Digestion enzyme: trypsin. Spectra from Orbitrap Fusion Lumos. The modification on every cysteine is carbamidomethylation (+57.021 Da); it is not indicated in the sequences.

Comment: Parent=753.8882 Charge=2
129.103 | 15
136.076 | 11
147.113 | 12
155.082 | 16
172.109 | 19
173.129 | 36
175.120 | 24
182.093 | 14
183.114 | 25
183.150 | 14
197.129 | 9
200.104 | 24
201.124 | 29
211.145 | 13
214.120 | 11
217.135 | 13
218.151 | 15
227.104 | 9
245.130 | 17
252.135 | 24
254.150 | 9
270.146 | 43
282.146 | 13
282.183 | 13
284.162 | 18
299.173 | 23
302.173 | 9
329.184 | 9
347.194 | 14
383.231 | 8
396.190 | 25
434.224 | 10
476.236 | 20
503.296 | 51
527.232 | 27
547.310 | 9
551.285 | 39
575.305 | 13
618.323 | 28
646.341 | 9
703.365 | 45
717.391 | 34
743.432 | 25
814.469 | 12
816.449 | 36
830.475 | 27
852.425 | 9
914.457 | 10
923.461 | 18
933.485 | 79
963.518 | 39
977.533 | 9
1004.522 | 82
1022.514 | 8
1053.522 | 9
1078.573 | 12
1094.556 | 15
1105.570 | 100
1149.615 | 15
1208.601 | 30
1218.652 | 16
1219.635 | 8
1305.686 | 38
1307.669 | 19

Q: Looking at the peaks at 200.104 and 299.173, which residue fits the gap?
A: Between the peaks lies a gap of 99.069, matching valine (V), for which the residue mass is 99.068.

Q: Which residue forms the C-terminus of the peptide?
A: Lysine (K).

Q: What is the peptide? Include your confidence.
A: QAVNMFLGAVEEAK (confident, 99%)

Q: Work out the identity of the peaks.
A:
129.10,y1-H2O
147.11,y1
172.11,a2
182.09,b2-H2O
200.10,b2
201.12,y2-NH3
218.15,y2
282.15,b3-NH3
299.17,b3
329.18,y3-H2O
347.19,y3
396.19,b4-NH3
476.24,y4
527.23,b5-NH3
575.31,y5
646.34,y6
703.37,y7
816.45,y8
914.46,b9-H2O
963.52,y9
1094.56,y10
1208.60,y11
1307.67,y12

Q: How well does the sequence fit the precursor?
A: Compared with the calculated m/z (753.8847), the error amounts to +4.7 ppm.